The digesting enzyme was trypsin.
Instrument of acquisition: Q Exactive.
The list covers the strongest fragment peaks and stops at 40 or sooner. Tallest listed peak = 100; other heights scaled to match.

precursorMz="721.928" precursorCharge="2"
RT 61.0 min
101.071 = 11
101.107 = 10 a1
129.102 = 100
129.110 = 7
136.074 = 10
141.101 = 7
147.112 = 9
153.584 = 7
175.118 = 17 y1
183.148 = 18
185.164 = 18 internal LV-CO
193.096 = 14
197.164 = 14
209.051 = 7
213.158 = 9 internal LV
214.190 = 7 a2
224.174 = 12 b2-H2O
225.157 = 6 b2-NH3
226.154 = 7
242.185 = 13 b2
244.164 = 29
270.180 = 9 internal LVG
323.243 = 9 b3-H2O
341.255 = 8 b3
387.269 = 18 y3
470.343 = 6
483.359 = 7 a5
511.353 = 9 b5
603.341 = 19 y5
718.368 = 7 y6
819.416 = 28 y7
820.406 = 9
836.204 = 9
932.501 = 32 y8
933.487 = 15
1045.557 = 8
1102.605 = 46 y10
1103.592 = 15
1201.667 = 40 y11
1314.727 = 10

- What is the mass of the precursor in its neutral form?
  Result 1441.841 Da; calc: (m/z − 1.00728) × 2.

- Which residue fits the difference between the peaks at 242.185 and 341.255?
  It works out to 99.070, which fits valine (V) (residue mass 99.068).

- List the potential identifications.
  #1 KLVGILTDTDIVR, 99%